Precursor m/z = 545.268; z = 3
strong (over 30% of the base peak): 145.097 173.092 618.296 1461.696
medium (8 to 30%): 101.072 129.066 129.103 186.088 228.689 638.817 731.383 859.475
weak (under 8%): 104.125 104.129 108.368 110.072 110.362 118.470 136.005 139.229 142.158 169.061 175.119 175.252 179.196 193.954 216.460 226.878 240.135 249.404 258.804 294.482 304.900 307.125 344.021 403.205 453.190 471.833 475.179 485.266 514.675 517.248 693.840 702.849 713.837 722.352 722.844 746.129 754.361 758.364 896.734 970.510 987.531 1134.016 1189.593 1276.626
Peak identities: 175.119 [y1 +R], 403.205 [y3 +NN], 517.248 [y4 +N], 618.296 [y5 +T], 731.383 [y6 +L], 859.475 [y7 +K], 987.531 [y8 +Q], 1189.593 [y10 +SD], 1276.626 [y11 +S], 638.817 [y11²⁺], 702.849 [y12²⁺ +Q], 1461.696 [y13 +G], 173.092 [b2 +TA], 970.510 [y8-NH3], 485.266 [y8-H2O²⁺], 693.840 [y12-H2O²⁺], 722.352 [y13-H2O²⁺], 722.844 [y13-NH3²⁺], 758.364 [y14-NH3²⁺], 145.097 [a2], 129.066 [int AG], 186.088 [int GQ], 101.072 [imm(Q)]
Putative peptide: TAGQSSDQKLTNNNR (99%)
Modifications: none
Explained intensity: 75%
Bond coverage: 11 of 14
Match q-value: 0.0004
Taxon: Mus musculus
Neutral mass: 1632.782 Da
Stretches of unproven order: T1-A2, S6-D7

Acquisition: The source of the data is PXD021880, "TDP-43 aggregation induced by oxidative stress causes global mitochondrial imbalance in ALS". This sample is of Mus musculus origin. Cleaved with trypsin. Instrument = Q Exactive HF. The software merged each recognised isotope cluster into one peak at charge 1.